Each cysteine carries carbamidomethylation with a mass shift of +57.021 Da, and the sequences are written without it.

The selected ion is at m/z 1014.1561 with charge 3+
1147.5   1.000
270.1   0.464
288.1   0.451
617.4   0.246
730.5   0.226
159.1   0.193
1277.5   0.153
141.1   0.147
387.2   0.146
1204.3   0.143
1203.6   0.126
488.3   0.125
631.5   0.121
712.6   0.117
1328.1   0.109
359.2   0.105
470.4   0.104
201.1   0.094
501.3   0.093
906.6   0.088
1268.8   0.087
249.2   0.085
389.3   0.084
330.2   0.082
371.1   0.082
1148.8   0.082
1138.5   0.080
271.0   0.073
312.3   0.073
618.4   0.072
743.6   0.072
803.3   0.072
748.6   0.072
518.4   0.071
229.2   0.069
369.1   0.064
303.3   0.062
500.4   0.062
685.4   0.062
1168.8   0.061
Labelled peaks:
m/z 141.1: b2-18
m/z 159.1: b2
m/z 270.1: b3-18
m/z 288.1: b3
m/z 303.3: y2
m/z 359.2: a4
m/z 369.1: b4-18
m/z 387.2: b4
m/z 488.3: b5
m/z 617.4: b6-18
m/z 618.4: b6-18+i
m/z 743.6: y6
m/z 748.6: b7
m/z 906.6: y7
m/z 1147.5: y19(2+)
m/z 1168.8: y9
m/z 1203.6: y20(2+)
m/z 1277.5: y21(2+)
m/z 1328.1: y22(2+)
Best hit: GTEVTFLPSTETFTMTEFDYPTLEKR (good, 90%)
Mods: none
Calculated monoisotopic mass: 3039.4423 Da
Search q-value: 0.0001
From protein: DNA gyrase subunit B (gyrB, A0A2N9ARK0)
Position in protein: 173-198
Species: Methylorubrum extorquens
Residues whose order the peaks leave open: G1-T2, P8-E17, F18-D19, P21-E24, K25-R26

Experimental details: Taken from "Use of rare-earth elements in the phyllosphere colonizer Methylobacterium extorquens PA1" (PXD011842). The origin of the sample is Methylorubrum extorquens PA1. Recorded for this sample: strain: PA1; material: bacterial cells. The peptides come from proteins digested with trypsin. Data were collected with HCD fragmentation on Orbitrap Fusion. Fragment m/z values are accurate only to about 0.5.